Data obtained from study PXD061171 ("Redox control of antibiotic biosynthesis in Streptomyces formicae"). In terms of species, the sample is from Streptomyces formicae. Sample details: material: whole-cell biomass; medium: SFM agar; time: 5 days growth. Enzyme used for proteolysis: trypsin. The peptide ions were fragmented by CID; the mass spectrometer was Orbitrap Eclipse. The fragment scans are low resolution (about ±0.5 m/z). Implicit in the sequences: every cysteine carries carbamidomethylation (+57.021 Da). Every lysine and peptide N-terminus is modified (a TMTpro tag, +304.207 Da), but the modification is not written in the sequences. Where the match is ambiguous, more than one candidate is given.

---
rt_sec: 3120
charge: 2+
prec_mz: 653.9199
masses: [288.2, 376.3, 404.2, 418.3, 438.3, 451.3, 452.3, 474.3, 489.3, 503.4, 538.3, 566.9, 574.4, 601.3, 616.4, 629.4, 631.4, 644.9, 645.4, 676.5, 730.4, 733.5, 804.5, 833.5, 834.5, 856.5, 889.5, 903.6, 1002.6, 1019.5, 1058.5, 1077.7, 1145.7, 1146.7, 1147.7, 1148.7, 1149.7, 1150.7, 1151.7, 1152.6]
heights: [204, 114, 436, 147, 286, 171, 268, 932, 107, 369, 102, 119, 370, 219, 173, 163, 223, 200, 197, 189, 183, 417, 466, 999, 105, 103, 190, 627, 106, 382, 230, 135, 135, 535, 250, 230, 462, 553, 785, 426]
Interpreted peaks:
y1 +K	451.3
y3 +PQ	676.5
y4 +G	733.5
y5 +A	804.5
y6 +V	903.6
y6^2	452.3
b1 +V	404.2
b2 +V	503.4
b3 +A	574.4
b4 +G	631.4
b6 +PQ	856.5
a1	376.3
precursor-H2O^2	644.9
Candidate: VVAGPQK
ID confidence: 99%
Alternatives: nothing close
Modified residues: only the fixed ones
Chemical formula: C47[13C]14H105N11[15N]4O15
Theoretical neutral mass: 1305.8266 Da
Bonds covered: 5 of 6
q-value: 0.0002
From protein: ATP-dependent zinc metalloprotease FtsH (ftsH, A0ABY3WJ13)
Taxon: Streptomyces formicae
Residues the ladder does not order: P5-Q6